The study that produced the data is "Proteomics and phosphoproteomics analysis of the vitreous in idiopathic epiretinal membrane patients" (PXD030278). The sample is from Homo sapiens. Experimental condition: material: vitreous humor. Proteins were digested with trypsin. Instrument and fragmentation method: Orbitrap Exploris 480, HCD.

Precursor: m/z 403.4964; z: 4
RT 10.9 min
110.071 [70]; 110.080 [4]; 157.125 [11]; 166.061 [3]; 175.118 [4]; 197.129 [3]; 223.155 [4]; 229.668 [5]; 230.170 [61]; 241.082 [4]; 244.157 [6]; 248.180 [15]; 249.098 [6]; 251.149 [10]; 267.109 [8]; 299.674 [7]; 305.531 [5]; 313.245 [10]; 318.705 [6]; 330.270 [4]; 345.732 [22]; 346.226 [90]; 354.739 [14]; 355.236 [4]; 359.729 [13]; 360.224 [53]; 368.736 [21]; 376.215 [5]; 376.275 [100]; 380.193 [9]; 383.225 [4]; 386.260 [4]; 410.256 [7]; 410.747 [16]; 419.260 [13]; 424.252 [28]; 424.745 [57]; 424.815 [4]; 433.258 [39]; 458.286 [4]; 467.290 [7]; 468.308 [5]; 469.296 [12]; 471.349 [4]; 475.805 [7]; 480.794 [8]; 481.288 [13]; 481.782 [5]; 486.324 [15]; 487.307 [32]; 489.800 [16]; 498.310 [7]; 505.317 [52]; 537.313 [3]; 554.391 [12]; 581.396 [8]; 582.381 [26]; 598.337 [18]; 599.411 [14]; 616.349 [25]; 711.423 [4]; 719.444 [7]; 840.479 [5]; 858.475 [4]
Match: QK[TMT6plex]LHELQEK[TMT6plex], 99%
Explained intensity: 68% | Cleavages seen: 7 of 8 | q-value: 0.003 | Taxon: Homo sapiens | Precursor neutral mass: 1609.956 Da | Residues whose order the peaks leave open: Q1-K2
Marked peaks:
110.071 [70] = immonium H; 110.080 [4] = n/a; 157.125 [11] = n/a; 166.061 [3] = n/a; 175.118 [4] = n/a; 197.129 [3] = n/a; 223.155 [4] = int. LH-CO; 229.668 [5] = n/a; 230.170 [61] = tag ion; 241.082 [4] = n/a; 244.157 [6] = y2-H2O++; 248.180 [15] = n/a; 249.098 [6] = int. HE-H2O; 251.149 [10] = int. LH; 267.109 [8] = int. HE; 299.674 [7] = n/a; 305.531 [5] = n/a; 313.245 [10] = n/a; 318.705 [6] = n/a; 330.270 [4] = n/a; 345.732 [22] = n/a; 346.226 [90] = n/a; 354.739 [14] = n/a; 355.236 [4] = n/a; 359.729 [13] = b4-H2O++; 360.224 [53] = b4-NH3++; 368.736 [21] = b4++; 376.215 [5] = n/a; 376.275 [100] = y1; 380.193 [9] = int. LHE; 383.225 [4] = n/a; 386.260 [4] = n/a; 410.256 [7] = n/a; 410.747 [16] = n/a; 419.260 [13] = n/a; 424.252 [28] = b5-H2O++; 424.745 [57] = b5-NH3++; 424.815 [4] = n/a; 433.258 [39] = b5++; 458.286 [4] = n/a; 467.290 [7] = n/a; 468.308 [5] = b2-H2O; 469.296 [12] = b2-NH3; 471.349 [4] = int. K[TMT6plex]L; 475.805 [7] = n/a; 480.794 [8] = b6-H2O++; 481.288 [13] = b6-NH3++; 481.782 [5] = n/a; 486.324 [15] = b2; 487.307 [32] = y2-H2O; 489.800 [16] = b6++; 498.310 [7] = n/a; 505.317 [52] = y2; 537.313 [3] = n/a; 554.391 [12] = n/a; 581.396 [8] = b3-H2O; 582.381 [26] = b3-NH3; 598.337 [18] = n/a; 599.411 [14] = b3; 616.349 [25] = y3-NH3; 711.423 [4] = n/a; 719.444 [7] = b4-NH3; 840.479 [5] = n/a; 858.475 [4] = y5-NH3